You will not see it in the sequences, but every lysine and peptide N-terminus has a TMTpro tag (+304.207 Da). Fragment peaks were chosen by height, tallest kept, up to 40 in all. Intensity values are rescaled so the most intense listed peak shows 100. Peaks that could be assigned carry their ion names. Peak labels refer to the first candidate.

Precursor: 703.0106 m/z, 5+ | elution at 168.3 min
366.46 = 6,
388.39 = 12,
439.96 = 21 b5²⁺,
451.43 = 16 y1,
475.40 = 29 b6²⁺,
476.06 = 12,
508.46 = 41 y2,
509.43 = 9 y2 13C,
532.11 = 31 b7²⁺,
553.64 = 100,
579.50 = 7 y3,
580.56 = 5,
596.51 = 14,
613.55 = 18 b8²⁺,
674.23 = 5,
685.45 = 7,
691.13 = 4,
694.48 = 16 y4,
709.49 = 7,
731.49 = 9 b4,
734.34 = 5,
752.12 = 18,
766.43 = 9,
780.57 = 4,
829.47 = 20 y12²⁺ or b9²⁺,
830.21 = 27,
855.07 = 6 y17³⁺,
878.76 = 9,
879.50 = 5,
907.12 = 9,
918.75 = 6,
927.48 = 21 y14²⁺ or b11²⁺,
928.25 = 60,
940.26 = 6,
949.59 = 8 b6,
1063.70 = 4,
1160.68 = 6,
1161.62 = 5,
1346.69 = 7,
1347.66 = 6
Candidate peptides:
- LANQFAIYKPVTDFFLQLVDAGK (prob. 90%)
Modified residues: only the fixed ones
Chemical formula: C148[13C]21H263N31[15N]6O42
Monoisotopic mass: 3510.0108 Da
Precursor error: +1.7 ppm
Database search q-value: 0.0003
Source protein: Leucine-rich PPR motif-containing protein, mitochondrial (LRPPRC, P42704)
Location: 1244-1266
Observed mass: 3510.017 Da

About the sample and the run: Derived from Homo sapiens. Proteins were cut into peptides with trypsin. Mass spectrometer Orbitrap Fusion Lumos, fragmentation CID. MS2 resolution: low (0.5 m/z tolerance).